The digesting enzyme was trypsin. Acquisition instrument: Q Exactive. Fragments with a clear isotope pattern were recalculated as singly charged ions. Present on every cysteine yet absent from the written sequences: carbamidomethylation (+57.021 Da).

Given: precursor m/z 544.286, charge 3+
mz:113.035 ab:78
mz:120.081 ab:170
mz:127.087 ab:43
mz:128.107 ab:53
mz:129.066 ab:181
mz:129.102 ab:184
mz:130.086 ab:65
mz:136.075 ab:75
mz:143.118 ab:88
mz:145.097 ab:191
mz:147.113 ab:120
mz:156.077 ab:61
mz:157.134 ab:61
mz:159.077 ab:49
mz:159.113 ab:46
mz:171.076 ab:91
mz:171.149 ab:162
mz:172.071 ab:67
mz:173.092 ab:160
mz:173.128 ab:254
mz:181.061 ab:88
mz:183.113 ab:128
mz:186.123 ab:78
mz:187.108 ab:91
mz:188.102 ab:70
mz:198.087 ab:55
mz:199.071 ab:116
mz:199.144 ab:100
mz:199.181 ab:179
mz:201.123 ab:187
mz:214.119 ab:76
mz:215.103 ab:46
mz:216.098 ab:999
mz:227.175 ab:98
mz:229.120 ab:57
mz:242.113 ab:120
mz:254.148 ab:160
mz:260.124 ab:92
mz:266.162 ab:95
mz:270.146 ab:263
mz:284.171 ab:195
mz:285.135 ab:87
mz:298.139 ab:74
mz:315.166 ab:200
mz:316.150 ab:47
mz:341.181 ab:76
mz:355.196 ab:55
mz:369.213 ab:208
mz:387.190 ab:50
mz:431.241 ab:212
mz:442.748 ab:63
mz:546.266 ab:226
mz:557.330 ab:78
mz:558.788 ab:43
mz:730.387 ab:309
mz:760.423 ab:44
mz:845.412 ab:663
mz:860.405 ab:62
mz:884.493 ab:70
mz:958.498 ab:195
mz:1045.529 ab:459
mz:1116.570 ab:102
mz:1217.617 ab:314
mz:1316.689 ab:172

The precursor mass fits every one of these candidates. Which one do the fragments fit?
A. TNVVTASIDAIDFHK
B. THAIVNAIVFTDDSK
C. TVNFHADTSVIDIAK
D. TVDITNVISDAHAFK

The answer is A. In terms of matched b and y ions, the counts are 14 for A, 1 for B, 4 for C and 4 for D.

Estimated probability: 99%
Fragment matches: 120.081 immonium F, 129.102 y(1)-H2O, 130.086 y(1)-NH3, 145.097 internal TA-CO, 147.113 y(1), 159.077 internal AS, 171.149 internal VV-CO, 173.092 internal TA, 173.128 internal VT-CO, 183.113 internal VT-H2O, 186.123 internal NV-CO, 188.102 a(2), 198.087 b(2)-H2O, 199.071 b(2)-NH3, 199.144 internal VV, 201.123 internal VT, 214.119 internal NV, 216.098 b(2), 229.120 internal ID, 242.113 internal TAS-H2O, 260.124 internal TAS, 266.162 y(2)-H2O, 284.171 y(2), 285.135 internal FH, 298.139 b(3)-NH3, 315.166 b(3), 316.150 internal SID, 387.190 internal ASID, 431.241 y(3), 546.266 y(4), 558.788 y(10) 2+, 730.387 y(6), 845.412 y(7), 958.498 y(8), 1045.529 y(9), 1116.570 y(10), 1217.617 y(11), 1316.689 y(12)